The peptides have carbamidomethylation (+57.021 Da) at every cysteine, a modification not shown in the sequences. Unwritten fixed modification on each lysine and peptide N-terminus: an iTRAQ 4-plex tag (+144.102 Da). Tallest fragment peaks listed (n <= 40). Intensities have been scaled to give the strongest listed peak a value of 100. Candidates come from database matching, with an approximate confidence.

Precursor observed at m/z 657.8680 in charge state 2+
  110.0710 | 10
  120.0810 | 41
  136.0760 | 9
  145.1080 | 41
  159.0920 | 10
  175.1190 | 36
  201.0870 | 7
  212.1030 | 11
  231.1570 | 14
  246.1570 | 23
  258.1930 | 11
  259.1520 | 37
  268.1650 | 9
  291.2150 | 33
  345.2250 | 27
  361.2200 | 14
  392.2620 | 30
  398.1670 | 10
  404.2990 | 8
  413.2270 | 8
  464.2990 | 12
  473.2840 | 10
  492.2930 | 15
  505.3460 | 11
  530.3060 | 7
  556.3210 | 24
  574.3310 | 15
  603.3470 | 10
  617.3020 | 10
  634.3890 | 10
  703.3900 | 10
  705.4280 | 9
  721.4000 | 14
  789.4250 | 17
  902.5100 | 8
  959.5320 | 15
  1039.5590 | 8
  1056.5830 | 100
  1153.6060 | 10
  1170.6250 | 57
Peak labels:
  1056.58 y9
  145.11 whole tag
  259.15 b1
  175.12 y1
  789.43 y6
  959.53 y8
  361.22 y3
  231.16 a1
  159.09 W immonium
  603.35 y5
  268.17 int PGL
  902.51 y7
  413.23 b3
  1039.56 y9-NH3
Putative peptide: NPGLWLESVR
Confidence: very high, 99%
Other contenders: nothing close
Modified residues: only the fixed ones; Formula: C57[13C]3H95N16[15N]O16; Mass error: +0.1 ppm; Intensity explained: 43%; Bond coverage: 7 of 9; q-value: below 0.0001

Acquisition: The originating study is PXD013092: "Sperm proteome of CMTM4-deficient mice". The sample originates from Mus musculus. Experimental condition: material: sperm; itraq mix: Cmtm4 knockout and wild type. Digest: trypsin. Instrument: Q Exactive.